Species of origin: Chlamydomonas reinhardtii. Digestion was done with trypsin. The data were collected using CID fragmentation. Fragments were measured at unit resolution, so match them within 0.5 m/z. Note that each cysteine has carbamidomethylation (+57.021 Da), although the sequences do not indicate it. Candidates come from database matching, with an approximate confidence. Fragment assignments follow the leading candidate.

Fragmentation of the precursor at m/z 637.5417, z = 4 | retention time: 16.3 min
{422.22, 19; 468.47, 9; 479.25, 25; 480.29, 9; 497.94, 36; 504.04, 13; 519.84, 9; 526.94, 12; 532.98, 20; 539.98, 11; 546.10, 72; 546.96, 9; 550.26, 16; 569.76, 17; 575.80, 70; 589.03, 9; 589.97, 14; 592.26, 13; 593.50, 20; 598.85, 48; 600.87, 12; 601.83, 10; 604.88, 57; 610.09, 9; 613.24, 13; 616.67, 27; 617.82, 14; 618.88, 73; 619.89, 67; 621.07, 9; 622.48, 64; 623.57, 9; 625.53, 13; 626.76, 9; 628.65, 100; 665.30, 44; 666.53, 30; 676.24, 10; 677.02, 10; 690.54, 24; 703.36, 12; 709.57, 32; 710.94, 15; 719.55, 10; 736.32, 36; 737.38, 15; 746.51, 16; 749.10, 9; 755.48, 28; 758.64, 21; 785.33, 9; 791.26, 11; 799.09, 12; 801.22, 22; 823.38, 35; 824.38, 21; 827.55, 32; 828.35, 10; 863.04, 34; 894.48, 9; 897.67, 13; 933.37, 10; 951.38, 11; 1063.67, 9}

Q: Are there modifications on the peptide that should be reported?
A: The answer is no.

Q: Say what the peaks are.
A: 422.22 is y3 +FQK, 479.25 is y4 +G, 550.26 is y5 +A, 665.30 is y6 +D, 736.32 is y7 +A, 823.38 is y8 +S, 894.48 is y9 +A, 951.38 is y10 +G, 749.10 is y17++, 755.48 is b18++, 799.09 is b19++ +S, 827.55 is b20++ +G, 863.04 is b21++ +A, 575.80 is b21+++, 604.88 is b22+++ +S, 628.65 is b23+++ +A, 1063.67 is b26++ +DAG, 709.57 is b26+++, 480.29 is y4 isotope, 737.38 is y7 isotope, 824.38 is y8 isotope

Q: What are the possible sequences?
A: {"SASAGSAHHASSGAATSASGASADAGFQK": "confident, 99%"}

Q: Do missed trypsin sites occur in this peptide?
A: No, none.

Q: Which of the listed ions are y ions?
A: y3, y4, y5, y6, y7, y8, y9, y10 and y17.

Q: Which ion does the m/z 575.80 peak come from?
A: It is b21+++ at m/z 575.80: the first 21 residues (SASAGSAHHASSGAATSASGA), charge 3+.

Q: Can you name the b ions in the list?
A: b18, b19, b20, b21, b22, b23 and b26.